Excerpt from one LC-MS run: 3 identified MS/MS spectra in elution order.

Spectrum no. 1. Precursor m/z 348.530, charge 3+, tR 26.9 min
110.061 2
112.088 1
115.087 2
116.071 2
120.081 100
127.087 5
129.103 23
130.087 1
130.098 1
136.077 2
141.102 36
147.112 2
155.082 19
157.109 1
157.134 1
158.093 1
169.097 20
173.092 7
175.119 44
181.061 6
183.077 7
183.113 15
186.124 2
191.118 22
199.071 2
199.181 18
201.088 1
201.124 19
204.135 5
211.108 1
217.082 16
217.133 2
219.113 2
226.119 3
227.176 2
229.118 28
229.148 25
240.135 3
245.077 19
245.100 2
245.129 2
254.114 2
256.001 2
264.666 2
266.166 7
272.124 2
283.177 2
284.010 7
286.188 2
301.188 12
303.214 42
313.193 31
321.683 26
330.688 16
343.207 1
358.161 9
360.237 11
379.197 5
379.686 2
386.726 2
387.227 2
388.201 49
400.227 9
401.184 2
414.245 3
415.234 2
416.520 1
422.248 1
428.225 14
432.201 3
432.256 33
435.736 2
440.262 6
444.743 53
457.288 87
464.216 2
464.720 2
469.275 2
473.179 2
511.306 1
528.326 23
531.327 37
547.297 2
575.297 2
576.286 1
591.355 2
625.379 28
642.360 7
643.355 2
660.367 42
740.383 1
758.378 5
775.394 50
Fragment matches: {"175.119": "y1", "303.214": "y2", "432.256": "y3", "531.327": "y4", "266.166": "y4²⁺", "660.367": "y5", "330.688": "y5²⁺", "775.394": "y6", "388.201": "y6²⁺", "444.743": "y7²⁺", "157.109": "y1-H2O", "158.093": "y1-NH3", "286.188": "y2-NH3", "414.245": "y3-H2O", "415.234": "y3-NH3", "642.360": "y5-H2O", "321.683": "y5-H2O²⁺", "379.197": "y6-H2O²⁺", "379.686": "y6-NH3²⁺", "435.736": "y7-H2O²⁺", "358.161": "LDE internal", "112.088": "imm. R-NH3"}
Top candidate: [Acetyl]-ILDEVEKR
ID confidence: near certain
Other candidates: nothing close
Formula: C45H78N12O16

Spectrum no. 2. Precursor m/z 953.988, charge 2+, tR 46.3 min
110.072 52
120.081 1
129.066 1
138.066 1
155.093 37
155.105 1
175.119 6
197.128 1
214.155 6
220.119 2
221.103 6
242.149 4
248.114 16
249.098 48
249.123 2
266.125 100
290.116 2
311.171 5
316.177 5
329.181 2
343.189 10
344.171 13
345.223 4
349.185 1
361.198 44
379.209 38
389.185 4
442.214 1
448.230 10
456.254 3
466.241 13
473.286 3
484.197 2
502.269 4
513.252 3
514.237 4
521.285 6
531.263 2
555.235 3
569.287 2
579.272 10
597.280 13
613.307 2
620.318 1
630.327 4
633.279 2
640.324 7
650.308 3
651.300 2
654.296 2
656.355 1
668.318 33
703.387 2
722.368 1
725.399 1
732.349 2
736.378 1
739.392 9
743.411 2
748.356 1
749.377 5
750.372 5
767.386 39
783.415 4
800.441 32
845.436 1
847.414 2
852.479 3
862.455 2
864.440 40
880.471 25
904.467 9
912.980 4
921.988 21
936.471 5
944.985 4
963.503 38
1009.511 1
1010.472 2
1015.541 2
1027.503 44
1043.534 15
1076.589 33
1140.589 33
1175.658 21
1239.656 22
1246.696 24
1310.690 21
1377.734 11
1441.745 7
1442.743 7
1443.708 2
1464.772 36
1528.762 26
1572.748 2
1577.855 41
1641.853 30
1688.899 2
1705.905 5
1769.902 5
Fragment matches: {"175.119": "y1", "345.223": "y3", "473.286": "y4", "620.318": "y5", "864.440": "y7", "1027.503": "y8", "1239.656": "y10", "1310.690": "y11", "1441.745": "y12", "1528.762": "y13", "1641.853": "y14", "1769.902": "y15", "266.125": "b2", "379.209": "b3", "466.241": "b4", "597.280": "b5", "668.318": "b6", "767.386": "b7", "880.471": "b8", "1043.534": "b9", "1140.589": "b10", "456.254": "y4-NH3", "703.387": "y6-CH4SO", "800.441": "y7-CH4SO", "847.414": "y7-NH3", "963.503": "y8-CH4SO", "1010.472": "y8-NH3", "1076.589": "y9-CH4SO", "1175.658": "y10-CH4SO", "1246.696": "y11-CH4SO", "1377.734": "y12-CH4SO", "1464.772": "y13-CH4SO", "1577.855": "y14-CH4SO", "1705.905": "y15-CH4SO", "248.114": "b2-H2O", "249.098": "b2-NH3", "361.198": "b3-H2O", "448.230": "b4-H2O", "579.272": "b5-H2O", "650.308": "b6-H2O", "749.377": "b7-H2O", "862.455": "b8-H2O", "569.287": "a5", "640.324": "a6", "739.392": "a7", "852.479": "a8", "1015.541": "a9", "921.988": "precursor-CH4SO²⁺", "944.985": "precursor-H2O²⁺", "214.155": "QI-CO internal", "242.149": "QI internal", "290.116": "SMA internal", "311.171": "QIS-H2O internal", "329.181": "QIS internal", "389.185": "SMAV internal", "110.072": "imm. H", "120.081": "imm. F", "1442.743": "y12 M+1"}
Top candidate: HQISMAVIYPFM[Oxidation]QGLR
ID confidence: near certain
Other candidates: nothing close
Formula: C86H135N23O22S2 | Protein match: DENN domain-containing protein 2D (DENND2D, Q9H6A0)

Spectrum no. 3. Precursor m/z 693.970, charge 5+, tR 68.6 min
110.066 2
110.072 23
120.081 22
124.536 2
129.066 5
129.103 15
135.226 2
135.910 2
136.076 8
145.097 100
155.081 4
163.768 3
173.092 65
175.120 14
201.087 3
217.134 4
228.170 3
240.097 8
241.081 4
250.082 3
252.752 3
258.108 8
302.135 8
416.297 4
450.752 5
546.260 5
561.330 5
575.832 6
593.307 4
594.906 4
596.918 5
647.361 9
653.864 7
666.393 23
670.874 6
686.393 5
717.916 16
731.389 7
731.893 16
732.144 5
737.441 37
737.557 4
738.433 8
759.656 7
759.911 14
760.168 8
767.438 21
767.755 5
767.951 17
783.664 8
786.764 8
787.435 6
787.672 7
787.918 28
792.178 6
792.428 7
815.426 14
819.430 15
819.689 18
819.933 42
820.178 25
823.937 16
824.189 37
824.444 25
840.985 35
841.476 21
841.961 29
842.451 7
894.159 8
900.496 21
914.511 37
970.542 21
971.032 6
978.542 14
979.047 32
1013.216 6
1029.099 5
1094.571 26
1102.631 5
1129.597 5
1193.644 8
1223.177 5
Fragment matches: {"175.120": "y1", "416.297": "y3", "666.393": "y5", "737.441": "y6", "900.496": "y7", "450.752": "y7²⁺", "1094.571": "y9", "1193.644": "y10", "653.864": "y11²⁺", "717.916": "y12²⁺", "840.985": "y14²⁺", "914.511": "y15²⁺", "978.542": "y16²⁺", "173.092": "b2", "302.135": "b3", "155.081": "b2-H2O", "546.260": "b10-H2O²⁺", "145.097": "a2", "201.087": "AE internal", "228.170": "VK internal", "240.097": "EQ-H2O internal", "258.108": "EQ internal", "110.072": "imm. H", "120.081": "imm. F", "136.076": "imm. Y", "979.047": "y16²⁺ M+1"}
Top candidate: TAEQINEHVSGPFVQFFVKIVGHYASYIKR picked at isotope +1
ID confidence: very likely
Other candidates: nothing close
Formula: C162H242N42O43 | Protein match: DENN domain-containing protein 2D (DENND2D, Q9H6A0)

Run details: Source species: Homo sapiens. Proteolysis was carried out with trypsin. Fragmentation: HCD.